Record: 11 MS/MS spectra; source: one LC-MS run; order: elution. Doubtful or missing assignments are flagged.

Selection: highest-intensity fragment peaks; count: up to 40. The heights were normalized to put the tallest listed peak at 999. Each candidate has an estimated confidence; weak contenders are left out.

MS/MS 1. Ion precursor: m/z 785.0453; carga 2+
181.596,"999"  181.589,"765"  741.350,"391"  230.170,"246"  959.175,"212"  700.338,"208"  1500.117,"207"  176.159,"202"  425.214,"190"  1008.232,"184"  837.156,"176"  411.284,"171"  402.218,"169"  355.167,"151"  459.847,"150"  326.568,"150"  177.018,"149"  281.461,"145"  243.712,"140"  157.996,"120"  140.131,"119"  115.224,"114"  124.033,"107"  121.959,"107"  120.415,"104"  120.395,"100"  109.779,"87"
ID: no reliable match

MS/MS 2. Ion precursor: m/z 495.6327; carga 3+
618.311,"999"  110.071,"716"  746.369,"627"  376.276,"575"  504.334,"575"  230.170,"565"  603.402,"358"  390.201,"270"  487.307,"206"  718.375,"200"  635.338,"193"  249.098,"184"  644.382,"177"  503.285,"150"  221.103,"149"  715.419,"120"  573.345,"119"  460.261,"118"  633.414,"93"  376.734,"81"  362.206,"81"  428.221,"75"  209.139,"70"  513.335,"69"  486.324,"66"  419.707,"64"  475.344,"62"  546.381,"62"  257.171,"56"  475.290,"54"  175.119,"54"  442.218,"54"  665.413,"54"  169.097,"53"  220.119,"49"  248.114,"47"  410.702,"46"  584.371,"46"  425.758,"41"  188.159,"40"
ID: [TMT6plex]-TEIAAHSAVK[TMT6plex] 0.98
Chemical formula: C60[13C]8H115N15[15N]2O19 | Error: -0.1 ppm | Bond coverage: 8 of 9
Annotated peaks:
y1 376.276
y2 475.344
y3 546.381
y4 633.414
b2 460.261
b3 573.345
b4 644.382
b5 715.419
y5-18(2+) 376.734
H immonium 110.071
intact tag 230.170

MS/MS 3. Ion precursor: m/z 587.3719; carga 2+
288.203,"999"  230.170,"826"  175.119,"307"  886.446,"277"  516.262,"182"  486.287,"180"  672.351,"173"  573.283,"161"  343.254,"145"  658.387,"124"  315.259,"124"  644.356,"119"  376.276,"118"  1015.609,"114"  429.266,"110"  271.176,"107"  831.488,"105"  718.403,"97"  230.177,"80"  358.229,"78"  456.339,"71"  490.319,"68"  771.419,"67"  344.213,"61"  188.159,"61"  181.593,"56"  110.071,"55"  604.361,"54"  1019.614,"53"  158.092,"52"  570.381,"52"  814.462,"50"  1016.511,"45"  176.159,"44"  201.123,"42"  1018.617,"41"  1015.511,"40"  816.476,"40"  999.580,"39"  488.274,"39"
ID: [TMT6plex]-LLRSSGRR 0.15 / [TMT6plex]-LGARGGGK[TMT6plex] 0.15 / [TMT6plex]-IFPPGGK[TMT6plex] 0.15
Another sequence also explains some of the peaks.
Annotated peaks (top candidate):
y1 175.119
y6 718.403
y7 831.488
b1 343.254
b2 456.339
y1-17 158.092
y7-17 814.462
a1 315.259
intact tag 230.170
Probable co-eluting peptide: [TMT6plex]-NGDGVVDIR, 2+, precursor 587.33. Ions: y2 288.203, b3 516.262, b4 573.283, y6 658.387, b5 672.351, b6 771.419, b7 886.446

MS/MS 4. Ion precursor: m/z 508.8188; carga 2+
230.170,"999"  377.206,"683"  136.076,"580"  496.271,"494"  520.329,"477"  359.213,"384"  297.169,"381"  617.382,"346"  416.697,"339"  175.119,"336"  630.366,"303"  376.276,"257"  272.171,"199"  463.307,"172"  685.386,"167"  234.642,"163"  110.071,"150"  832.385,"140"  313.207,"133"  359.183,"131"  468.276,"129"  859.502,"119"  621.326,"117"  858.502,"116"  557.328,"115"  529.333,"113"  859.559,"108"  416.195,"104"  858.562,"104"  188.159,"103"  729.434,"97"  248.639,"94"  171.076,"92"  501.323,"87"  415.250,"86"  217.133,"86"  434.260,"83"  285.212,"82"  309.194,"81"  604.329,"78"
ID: [TMT6plex]-AVTEVIR 0.50 / [TMT6plex]-AVTEVLR 0.15
I/L variants: identical fragment masses.
Annotated peaks (top candidate):
y1 175.119
b3 501.323
b4 630.366
b5 729.434
intact tag 230.170

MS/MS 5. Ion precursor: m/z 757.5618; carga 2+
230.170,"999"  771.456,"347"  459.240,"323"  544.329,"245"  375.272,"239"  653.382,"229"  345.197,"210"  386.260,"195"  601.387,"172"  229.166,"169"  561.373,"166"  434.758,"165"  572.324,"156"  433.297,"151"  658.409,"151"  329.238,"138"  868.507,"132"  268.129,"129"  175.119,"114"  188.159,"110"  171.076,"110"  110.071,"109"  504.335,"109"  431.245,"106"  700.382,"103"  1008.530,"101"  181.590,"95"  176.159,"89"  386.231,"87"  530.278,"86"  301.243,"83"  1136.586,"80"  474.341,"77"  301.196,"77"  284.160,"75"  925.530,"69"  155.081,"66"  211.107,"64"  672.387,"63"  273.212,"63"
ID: no confident match

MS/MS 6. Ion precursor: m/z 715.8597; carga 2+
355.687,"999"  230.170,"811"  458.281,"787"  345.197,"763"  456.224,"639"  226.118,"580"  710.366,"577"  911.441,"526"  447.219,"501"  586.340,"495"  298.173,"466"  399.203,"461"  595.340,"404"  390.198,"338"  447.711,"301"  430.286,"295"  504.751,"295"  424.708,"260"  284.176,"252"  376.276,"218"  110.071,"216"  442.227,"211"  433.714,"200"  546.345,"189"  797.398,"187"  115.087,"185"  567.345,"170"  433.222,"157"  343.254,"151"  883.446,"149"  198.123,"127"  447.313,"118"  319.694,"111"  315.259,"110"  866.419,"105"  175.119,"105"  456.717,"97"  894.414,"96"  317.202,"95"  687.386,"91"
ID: none found

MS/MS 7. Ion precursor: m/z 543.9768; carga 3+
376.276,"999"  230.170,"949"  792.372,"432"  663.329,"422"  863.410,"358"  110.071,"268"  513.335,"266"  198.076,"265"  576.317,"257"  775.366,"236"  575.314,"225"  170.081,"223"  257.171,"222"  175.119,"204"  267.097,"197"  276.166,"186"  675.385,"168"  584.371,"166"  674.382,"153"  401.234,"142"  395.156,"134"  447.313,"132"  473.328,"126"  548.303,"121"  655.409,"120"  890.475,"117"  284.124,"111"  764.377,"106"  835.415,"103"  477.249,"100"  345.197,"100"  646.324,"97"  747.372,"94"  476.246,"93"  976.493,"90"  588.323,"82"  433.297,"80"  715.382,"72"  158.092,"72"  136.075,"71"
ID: [TMT6plex]-DLELTRC[Carbamidomethyl]HK[TMT6plex] 0.25
Annotated peaks:
y1 376.276
y2 513.335
y2(2+) 257.171
b1 345.197
H immonium 110.071
intact tag 230.170
Probable co-eluting peptide: [TMT6plex]-GNFDEALAAHK[TMT6plex], 3+, precursor 544.30. Ions: b2 401.234, b3 548.303, y3 584.371, y4 655.409, b4 663.329, b5 792.372, b6 863.410, b7 976.493

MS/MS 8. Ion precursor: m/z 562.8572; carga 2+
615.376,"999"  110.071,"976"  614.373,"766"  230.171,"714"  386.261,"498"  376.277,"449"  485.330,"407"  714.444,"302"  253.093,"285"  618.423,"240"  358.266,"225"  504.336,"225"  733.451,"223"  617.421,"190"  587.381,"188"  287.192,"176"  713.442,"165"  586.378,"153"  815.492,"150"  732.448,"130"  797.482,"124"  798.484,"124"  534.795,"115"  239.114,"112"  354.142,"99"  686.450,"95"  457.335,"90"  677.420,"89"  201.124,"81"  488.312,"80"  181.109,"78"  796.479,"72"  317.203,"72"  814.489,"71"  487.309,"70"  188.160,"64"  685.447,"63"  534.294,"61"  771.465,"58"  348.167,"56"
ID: unidentified
Some peaks fit a peptide that may have been co-isolated: [TMT6plex]-GVVEVTHDLQK[TMT6plex], 3+, precursor 561.67. Ions: y1 376.277, b2 386.261, b3 485.330, y2 504.336, b4 614.373, y3 617.421, b5 713.442, y4 732.448, b6 814.489

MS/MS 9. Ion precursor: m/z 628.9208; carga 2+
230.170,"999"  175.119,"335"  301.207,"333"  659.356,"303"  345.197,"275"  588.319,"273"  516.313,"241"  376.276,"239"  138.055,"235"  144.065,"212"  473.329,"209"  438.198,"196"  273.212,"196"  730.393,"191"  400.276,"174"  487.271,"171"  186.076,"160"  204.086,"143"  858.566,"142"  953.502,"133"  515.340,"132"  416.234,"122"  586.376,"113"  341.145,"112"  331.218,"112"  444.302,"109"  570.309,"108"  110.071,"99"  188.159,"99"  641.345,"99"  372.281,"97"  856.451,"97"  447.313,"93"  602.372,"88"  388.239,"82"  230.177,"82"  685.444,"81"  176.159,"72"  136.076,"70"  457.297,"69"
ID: [TMT6plex]-VSVAVVPK[TMT6plex] 0.85
Chemical formula: C53[13C]8H107N11[15N]2O14 | Error: +0.1 ppm | Bond coverage: 5 of 7
Annotated peaks:
y1 376.276
y2 473.329
b3 515.340
b4 586.376
b5 685.444
intact tag 230.170

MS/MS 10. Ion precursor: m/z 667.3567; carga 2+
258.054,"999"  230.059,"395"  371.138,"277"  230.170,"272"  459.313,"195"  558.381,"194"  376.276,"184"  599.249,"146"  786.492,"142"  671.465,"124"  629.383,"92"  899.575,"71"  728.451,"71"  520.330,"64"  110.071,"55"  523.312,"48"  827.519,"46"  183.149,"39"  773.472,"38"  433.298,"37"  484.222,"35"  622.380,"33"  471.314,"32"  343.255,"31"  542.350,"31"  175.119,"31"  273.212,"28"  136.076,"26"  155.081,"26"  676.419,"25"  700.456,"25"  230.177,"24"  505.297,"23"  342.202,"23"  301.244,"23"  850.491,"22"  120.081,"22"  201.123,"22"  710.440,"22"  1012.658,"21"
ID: not identified
Some peaks fit a peptide that may have been co-isolated: [TMT6plex]-LQASVVPLTSPGVSGK[TMT6plex], 3+, precursor 666.74. Ions: y1 376.276, y2 433.298, b2 471.314, y3 520.330, b3 542.350, b4 629.383, y5 676.419, b5 728.451, y6 773.472, b6 827.519

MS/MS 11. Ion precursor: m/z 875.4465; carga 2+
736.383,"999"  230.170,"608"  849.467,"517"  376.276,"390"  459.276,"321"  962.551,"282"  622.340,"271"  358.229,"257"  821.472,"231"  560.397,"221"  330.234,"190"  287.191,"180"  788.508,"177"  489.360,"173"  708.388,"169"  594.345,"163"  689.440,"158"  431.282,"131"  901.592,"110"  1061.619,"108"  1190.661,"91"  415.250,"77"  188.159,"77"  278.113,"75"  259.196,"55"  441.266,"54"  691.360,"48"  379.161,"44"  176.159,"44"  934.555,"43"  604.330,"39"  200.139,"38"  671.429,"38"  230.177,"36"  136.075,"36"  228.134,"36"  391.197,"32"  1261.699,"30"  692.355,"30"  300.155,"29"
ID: unidentified
Some peaks fit a peptide that may have been co-isolated: [TMT6plex]-GATYNIIVEALK[TMT6plex], 2+, precursor 875.53. Ions: b2 358.229, y1 376.276, b3 459.276, y2 489.360, y3 560.397, b4 622.340, y4 689.440, b5 736.383, y5 788.508, b6 849.467, y6 901.592, b7 962.551, b8 1061.619, b9 1190.661, b10 1261.699

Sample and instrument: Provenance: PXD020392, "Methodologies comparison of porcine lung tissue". The sample was taken from Sus scrofa domesticus. Recorded for this sample: material: lung tissue; tmt mix: control and hydrogen sulfide inhalation lung samples; fraction: fraction 4. The digest was prepared with trypsin. Instrument: Orbitrap Fusion Lumos; fragmentation: HCD.